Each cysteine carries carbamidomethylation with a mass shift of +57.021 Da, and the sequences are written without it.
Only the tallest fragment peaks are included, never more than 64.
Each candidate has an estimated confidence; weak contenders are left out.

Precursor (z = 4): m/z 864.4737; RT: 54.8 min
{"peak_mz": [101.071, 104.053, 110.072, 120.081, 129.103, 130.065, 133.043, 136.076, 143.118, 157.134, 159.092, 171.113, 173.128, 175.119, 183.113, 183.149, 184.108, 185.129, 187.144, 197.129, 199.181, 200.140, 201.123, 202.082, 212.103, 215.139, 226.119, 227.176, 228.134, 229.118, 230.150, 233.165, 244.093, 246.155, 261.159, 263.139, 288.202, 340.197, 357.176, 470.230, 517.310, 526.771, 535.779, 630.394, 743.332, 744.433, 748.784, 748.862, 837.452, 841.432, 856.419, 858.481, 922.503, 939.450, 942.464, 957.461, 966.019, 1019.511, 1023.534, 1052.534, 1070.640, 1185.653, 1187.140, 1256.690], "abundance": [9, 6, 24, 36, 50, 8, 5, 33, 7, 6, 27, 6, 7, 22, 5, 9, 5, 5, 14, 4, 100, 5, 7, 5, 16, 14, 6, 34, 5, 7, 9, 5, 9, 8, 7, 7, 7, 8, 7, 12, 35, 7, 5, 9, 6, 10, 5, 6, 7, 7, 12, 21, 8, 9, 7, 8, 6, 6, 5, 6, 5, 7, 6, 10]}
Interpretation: IIPNKSDNSLTIIDSGIGMTKADLVNNLGTIAR 0.90
PTMs: none; Error: +4.5 ppm; Bond coverage: 15 of 32; Measured neutral mass: 3453.866 Da
Fragment matches: [(104.053, "immonium M"), (175.119, "y1"), (199.181, "a2"), (227.176, "b2"), (228.134, "int(GIG)"), (246.155, "y2"), (340.197, "int(PNK)"), (517.310, "y5"), (630.394, "y6"), (744.433, "y7"), (837.452, "y16++"), (858.481, "y8"), (922.503, "y18++"), (966.019, "y19++"), (1023.534, "y20++"), (1070.640, "y10"), (1185.653, "y11"), (1187.140, "y23++"), (1256.690, "y12")]

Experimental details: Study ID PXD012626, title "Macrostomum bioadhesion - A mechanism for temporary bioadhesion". The sample was prepared from Macrostomum lignano. Experimental condition: strain: DV1. Digestion: trypsin. Fragment spectra were generated by HCD and measured on Q Exactive.